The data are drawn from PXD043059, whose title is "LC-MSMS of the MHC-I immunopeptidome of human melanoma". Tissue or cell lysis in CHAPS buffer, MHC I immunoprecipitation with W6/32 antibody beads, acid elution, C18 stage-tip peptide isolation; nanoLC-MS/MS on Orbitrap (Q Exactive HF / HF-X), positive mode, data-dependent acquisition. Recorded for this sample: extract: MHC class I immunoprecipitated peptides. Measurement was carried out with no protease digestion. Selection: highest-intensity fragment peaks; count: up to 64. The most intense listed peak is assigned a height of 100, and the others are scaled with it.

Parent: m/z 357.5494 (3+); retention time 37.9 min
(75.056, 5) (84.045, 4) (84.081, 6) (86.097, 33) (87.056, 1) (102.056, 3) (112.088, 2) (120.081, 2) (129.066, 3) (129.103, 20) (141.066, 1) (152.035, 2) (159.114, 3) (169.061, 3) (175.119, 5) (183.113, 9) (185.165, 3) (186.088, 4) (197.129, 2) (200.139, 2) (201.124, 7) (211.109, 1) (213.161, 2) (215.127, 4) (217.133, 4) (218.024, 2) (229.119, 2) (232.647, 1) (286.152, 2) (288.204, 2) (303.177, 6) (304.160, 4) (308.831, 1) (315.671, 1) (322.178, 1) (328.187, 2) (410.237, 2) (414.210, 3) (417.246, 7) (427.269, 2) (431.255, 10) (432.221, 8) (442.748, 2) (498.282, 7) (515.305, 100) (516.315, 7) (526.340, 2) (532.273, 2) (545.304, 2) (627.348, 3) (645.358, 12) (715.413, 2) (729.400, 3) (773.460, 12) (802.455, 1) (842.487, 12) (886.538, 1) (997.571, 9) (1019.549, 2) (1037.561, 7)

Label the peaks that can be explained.
  175.119 y1
  303.177 y2
  432.221 y3
  545.304 y4
  715.413 y6
  427.269 b4
  526.340 b5
  286.152 y2-17
  414.210 y3-18
  627.348 y5-17
  211.109 b2-17
  410.237 b4-17
  87.056 a1
  200.139 a2
  84.045 immonium E-18
  84.081 immonium K-17
  86.097 immonium L/I
  102.056 immonium E
  112.088 immonium R-17

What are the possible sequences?
1. NIKAVIEQR | firm, 99%